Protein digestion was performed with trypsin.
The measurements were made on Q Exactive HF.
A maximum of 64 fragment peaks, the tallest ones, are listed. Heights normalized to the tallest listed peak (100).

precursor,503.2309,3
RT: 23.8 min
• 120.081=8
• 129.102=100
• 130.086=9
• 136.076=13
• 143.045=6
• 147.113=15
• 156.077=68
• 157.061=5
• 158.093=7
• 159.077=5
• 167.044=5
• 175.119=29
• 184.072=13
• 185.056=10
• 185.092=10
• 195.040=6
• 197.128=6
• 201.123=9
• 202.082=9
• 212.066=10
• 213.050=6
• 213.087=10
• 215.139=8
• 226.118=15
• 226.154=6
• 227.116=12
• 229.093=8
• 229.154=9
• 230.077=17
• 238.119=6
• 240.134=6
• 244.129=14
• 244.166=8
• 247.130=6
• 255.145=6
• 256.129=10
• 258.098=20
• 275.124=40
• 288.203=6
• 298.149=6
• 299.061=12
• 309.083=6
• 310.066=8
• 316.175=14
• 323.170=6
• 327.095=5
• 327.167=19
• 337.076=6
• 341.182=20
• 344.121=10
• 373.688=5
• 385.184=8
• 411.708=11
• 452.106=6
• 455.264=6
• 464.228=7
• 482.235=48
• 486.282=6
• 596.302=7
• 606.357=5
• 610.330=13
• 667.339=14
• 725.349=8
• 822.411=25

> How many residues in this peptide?
The peptide has 14 residues.

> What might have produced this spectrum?
NDNNDIPDKPSAAH
Probability: 0.99

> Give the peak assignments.
| m/z | ion |
|---|---|
| 156.077 | y1 |
| 202.082 | a2 |
| 212.066 | b2-H2O |
| 213.050 | b2-NH3 |
| 227.116 | y2 |
| 230.077 | b2 |
| 238.119 | int. PSA-H2O |
| 256.129 | int. PSA |
| 298.149 | y3 |
| 327.095 | b3-NH3 |
| 327.167 | int. PSAA |
| 341.182 | int. PDK |
| 344.121 | b3 |
| 385.184 | y4 |
| 411.708 | y8++ |
| 464.228 | y5-H2O |
| 482.235 | y5 |
| 596.302 | int. PDKPSA |
| 610.330 | y6 |
| 725.349 | y7 |
| 822.411 | y8 |

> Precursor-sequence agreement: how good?
Error in ppm: +0.6 (calculated m/z 503.2306).

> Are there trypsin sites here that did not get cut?
No.